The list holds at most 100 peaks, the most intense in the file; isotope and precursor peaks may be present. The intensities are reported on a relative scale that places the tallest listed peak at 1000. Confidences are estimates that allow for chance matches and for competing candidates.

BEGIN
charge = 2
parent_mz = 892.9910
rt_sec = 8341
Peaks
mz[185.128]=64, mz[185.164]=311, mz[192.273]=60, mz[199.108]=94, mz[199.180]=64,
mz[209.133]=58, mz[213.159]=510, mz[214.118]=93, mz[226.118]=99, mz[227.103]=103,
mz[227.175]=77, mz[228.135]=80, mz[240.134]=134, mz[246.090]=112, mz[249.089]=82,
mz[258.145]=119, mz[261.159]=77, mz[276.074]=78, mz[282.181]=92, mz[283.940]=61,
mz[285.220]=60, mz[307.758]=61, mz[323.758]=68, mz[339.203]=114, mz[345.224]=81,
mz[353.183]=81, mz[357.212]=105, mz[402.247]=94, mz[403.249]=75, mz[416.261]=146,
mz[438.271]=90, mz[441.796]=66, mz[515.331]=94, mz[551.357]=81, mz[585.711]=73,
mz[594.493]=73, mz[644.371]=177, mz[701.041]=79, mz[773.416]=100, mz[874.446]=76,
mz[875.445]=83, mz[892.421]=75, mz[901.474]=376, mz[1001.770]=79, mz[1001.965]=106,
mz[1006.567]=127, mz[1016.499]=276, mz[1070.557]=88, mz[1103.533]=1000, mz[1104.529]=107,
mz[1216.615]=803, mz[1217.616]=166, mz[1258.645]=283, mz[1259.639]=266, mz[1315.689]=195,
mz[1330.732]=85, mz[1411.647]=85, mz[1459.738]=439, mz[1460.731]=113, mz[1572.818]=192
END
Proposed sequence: LVIGSVLSDQEVEAAVR [firm, 99%]
PTMs: none
Monoisotopic mass: 1783.9680 Da
Precursor mass error: -0.3 ppm
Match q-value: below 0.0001
Source protein: NAD(P)-binding domain-containing protein (CT1076, Q8KDH4)
Location: 55-71
Species: Chlorobaculum tepidum
Measured neutral mass: 1783.967 Da
Fragment ions:
185.164 → a2
213.159 → b2
240.134 → int(IGS-H2O)
258.145 → int(IGS)
345.224 → y3
357.212 → int(VIGS)
416.261 → y4
551.357 → b6-H2O
644.371 → y6
773.416 → y7
901.474 → y8
1016.499 → y9
1103.533 → y10
1104.529 → y10 iso1
1216.615 → y11
1217.616 → y11 iso1
1315.689 → y12
1459.738 → y14
1460.731 → y14 iso1
1572.818 → y15

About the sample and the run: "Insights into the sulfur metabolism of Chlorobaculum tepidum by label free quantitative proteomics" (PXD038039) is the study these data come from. The sample analysed here came from Chlorobaculum tepidum TLS. Sample conditions: material: whole cell lysate; time: 20 hours post incubation. Proteolysis: trypsin. Fragmentation: HCD.